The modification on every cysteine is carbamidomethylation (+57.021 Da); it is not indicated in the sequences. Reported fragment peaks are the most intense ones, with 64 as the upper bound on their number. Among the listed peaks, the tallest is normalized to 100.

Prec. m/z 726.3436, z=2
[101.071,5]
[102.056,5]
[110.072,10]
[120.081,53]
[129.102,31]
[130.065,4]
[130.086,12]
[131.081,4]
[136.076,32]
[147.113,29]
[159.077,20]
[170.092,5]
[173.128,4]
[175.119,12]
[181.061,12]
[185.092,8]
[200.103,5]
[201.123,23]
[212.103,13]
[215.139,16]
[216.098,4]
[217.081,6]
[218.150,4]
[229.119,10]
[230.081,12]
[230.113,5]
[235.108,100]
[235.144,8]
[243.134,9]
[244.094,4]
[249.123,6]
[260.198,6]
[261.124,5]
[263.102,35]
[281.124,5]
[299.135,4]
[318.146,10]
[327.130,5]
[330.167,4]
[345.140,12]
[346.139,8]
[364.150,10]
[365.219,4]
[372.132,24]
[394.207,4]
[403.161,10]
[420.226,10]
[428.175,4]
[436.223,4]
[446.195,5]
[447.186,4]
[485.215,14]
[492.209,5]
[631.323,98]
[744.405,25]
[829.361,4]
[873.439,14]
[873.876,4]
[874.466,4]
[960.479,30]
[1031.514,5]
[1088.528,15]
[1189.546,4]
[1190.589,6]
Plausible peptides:
1) DFTGASELPNCLK (almost certain)
Calculated mass: 1450.6762 Da | Precursor mass error: -2.5 ppm | Intensity explained: 73% | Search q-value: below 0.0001 | Protein's organism: Glycine max | Precursor neutral mass: 1450.673 Da
Peak assignments: 102.056 immonium E, 120.081 immonium F, 129.102 y(1)-H2O, 130.086 y(1)-NH3, 131.081 internal-TG-CO, 147.113 y(1), 159.077 internal-TG, 212.103 internal-PN, 215.139 internal-EL-CO, 216.098 internal-GAS, 217.081 internal-SE, 230.113 internal-TGA, 235.108 a(2), 243.134 internal-EL, 249.123 internal-FT, 260.198 y(2), 263.102 b(2), 330.167 internal-SEL, 345.140 internal-GASE, 346.139 b(3)-H2O, 364.150 b(3), 372.132 internal-PNC, 403.161 b(4)-H2O, 420.226 y(3), 485.215 internal-LPNC, 492.209 b(5), 631.323 y(5), 744.405 y(6), 873.439 y(7), 960.479 y(8), 1031.514 y(9), 1088.528 y(10)

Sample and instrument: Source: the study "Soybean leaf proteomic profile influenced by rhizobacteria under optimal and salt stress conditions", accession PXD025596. Taxon: Glycine max. Sample conditions: material: leaf; setting: growth chamber, vermiculite; time: 28 days after planting. The proteins underwent trypsin digestion. Acquisition instrument: Q Exactive HF.